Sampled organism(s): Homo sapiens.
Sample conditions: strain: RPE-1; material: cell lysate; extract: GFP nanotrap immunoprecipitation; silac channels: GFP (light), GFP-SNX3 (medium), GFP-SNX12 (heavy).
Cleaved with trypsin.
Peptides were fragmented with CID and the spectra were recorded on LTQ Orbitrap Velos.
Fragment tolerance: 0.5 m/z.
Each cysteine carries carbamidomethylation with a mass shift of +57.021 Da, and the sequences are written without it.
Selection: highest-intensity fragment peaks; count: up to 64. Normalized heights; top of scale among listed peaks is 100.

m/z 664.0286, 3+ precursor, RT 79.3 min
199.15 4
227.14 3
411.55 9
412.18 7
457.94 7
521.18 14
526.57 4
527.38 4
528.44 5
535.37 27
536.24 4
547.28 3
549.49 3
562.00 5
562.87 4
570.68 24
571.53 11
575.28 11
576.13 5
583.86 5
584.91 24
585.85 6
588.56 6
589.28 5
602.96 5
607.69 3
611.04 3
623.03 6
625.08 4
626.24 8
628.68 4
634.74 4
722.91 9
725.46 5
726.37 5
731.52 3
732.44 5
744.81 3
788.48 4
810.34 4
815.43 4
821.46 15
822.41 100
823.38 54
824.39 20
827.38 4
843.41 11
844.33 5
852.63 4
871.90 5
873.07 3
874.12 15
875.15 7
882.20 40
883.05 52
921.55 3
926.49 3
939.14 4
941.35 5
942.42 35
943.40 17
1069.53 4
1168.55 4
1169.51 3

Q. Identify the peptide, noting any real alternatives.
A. LIGNESK(+4)GEHVPGFCLPK(+4)
Conf.: very strong, 99%

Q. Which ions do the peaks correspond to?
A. y4 at 521.18; y6 at 725.46; y7 at 822.41; y7²⁺ at 411.55; y8 at 921.55; y11²⁺ at 623.03; y13²⁺ at 732.44; y16²⁺ at 882.20; y17²⁺ at 939.14; b2 at 227.14; b10 at 1069.53; b10²⁺ at 535.37; b11 at 1168.55; b11²⁺ at 584.91; b15²⁺ at 815.43; b16²⁺ at 871.90; a2 at 199.15; y7 isotope at 823.38; b11 isotope at 1169.51

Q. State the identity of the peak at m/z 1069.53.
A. m/z: 1069.53 | Ion: b10 | Description: the first 10 residues (LIGNESKGEH), charge 1+

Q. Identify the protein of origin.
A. Stalled ribosome sensor GCN1 (GCN1, Q92616), residues 2241 to 2258.

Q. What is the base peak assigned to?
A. The identity of the m/z 822.41 peak is y7: the last 7 residues (PGFCLPK), charge 1+.